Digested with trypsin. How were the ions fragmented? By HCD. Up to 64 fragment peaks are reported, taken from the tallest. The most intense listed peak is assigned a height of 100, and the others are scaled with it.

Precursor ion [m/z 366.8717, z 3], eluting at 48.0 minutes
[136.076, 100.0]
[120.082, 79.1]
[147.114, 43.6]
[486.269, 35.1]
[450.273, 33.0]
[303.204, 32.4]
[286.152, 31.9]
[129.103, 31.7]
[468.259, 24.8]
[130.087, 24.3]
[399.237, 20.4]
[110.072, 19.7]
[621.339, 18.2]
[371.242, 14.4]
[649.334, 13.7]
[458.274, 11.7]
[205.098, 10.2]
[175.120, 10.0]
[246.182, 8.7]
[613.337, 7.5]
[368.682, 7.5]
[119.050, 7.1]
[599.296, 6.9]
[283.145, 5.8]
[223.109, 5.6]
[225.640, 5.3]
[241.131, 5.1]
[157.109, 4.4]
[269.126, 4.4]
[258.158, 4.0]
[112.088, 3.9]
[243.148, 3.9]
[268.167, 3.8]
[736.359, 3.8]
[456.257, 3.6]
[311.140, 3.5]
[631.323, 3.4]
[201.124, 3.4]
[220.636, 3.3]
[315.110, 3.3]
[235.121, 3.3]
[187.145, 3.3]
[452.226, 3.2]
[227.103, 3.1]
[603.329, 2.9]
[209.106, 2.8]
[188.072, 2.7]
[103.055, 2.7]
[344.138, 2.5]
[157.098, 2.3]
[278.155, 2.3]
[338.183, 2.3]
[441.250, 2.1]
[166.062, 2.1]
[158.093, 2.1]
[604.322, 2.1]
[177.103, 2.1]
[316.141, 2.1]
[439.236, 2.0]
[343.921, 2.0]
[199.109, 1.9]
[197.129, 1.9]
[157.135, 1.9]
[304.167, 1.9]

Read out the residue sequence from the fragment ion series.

Precursor record: m/z 366.8717 | charge 3+ | neutral mass 1097.593 Da.

y-ion ladder, read starting at the C-terminus, from H2O plus a proton (19.018):
y1 147.114: +128.096 = K
y2 246.182: +99.068 = V
y3 303.204: +57.022 = G
y4 450.273: +147.069 = F
y5 613.337: +163.064 = Y
Delta (MH+ - last y): 485.26 = a gap (residues unknown)

The b series goes from the N-terminus, and its starting value is a proton (1.007):
b2 286.152: +285.145 = a gap consistent with E + R, or V + W
b3 399.237: +113.085 = L/I
b4 486.269: +87.032 = S
b5 649.334: +163.065 = Y

Partial sequence: [285.145]LSYFGVK. L = Leu or Ile.

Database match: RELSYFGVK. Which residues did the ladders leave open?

Gap 285.145 -> RE (285.144)
Total: 1097.587 Da calculated, 1097.593 Da from the precursor.

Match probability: 0.99
Annotation:
| m/z | ion |
|---|---|
| 147.114 | y1 +K |
| 246.182 | y2 +V |
| 303.204 | y3 +G |
| 450.273 | y4 +F |
| 225.640 | y4^2+ |
| 613.337 | y5 +Y |
| 286.152 | b2 +RE |
| 399.237 | b3 +L |
| 486.269 | b4 +S |
| 649.334 | b5 +Y |
| 129.103 | y1-H2O |
| 130.087 | y1-NH3 |
| 269.126 | b2-NH3 |
| 468.259 | b4-H2O |
| 631.323 | b5-H2O |
| 258.158 | a2 |
| 371.242 | a3 |
| 458.274 | a4 |
| 621.339 | a5 |
| 157.098 | internal-GV |
| 177.103 | internal-FG-CO |
| 201.124 | internal-LS |
| 205.098 | internal-FG |
| 283.145 | internal-YF-CO |
| 304.167 | internal-FGV |
| 311.140 | internal-YF |
| 112.088 | immonium R-NH3 |
| 120.082 | immonium F |
| 136.076 | immonium Y |